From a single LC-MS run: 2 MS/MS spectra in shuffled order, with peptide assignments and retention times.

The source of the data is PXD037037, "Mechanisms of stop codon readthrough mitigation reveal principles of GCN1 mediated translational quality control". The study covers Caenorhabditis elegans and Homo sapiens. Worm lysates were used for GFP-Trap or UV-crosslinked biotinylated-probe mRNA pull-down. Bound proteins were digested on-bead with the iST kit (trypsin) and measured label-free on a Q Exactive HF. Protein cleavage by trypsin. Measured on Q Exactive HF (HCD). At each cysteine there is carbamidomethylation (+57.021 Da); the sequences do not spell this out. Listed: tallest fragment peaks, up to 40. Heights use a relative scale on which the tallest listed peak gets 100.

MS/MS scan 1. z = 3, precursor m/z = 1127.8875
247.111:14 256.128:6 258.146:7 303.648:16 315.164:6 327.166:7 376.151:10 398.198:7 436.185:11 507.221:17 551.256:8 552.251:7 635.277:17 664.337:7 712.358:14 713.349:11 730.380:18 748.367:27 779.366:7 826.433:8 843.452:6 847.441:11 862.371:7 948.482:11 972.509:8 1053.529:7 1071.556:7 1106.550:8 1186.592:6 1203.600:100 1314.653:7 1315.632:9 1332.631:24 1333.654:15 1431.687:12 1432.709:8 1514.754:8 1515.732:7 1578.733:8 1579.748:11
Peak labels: y3 +CEK at 436.185; y4 +A at 507.221; y5 +Q at 635.277; y6 +L at 748.367; y7 +V at 847.441; y8 +T at 948.482; y10 +GT at 1106.550; y11 +P at 1203.600; y12 +E at 1332.631; y13 +V at 1431.687; y14 +M(ox) at 1578.733; b8 at 730.380; b9 +I at 843.452; b10 +E at 972.509; b11 +V at 1071.556; b14 +FVD at 1432.709; y2-H2O at 258.146; y11-NH3 at 1186.592; y12-H2O at 1314.653; y12-NH3 at 1315.632; y14-CH4SO at 1514.754; b3-H2O at 256.128; b4-H2O at 327.166; b5-H2O at 398.198; b8-H2O at 712.358; b8-NH3 at 713.349; b9-NH3 at 826.433; internal VM(ox) at 247.111; internal SNL at 315.164; internal M(ox)VE at 376.151; y14 M+1 at 1579.748
Putative peptide: TATAASNLIEVFVDGQSVM(ox)VEPGTTVLQACEK, 99%
Elution time: 126.5 minutes

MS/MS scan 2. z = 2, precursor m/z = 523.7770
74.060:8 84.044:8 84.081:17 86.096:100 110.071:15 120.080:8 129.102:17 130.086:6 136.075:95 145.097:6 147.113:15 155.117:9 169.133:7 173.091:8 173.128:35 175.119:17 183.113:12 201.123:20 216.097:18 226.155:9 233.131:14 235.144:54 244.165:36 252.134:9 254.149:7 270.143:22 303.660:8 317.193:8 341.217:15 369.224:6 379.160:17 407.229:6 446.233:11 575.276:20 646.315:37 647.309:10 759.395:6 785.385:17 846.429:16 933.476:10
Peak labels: y1 +R at 175.119; y3 +AA at 317.193; y4 +E at 446.233; y5 +E at 575.276; y6 +A at 646.315; y7 +L at 759.395; y8 +S at 846.429; b2 +LS at 201.123; b2-H2O at 183.113; b3-H2O at 270.143; a2 at 173.128; imm E-H2O at 84.044; imm L/I at 86.096
Putative peptide: LSSLAEEAAR, 99%
Elution time: 34.7 minutes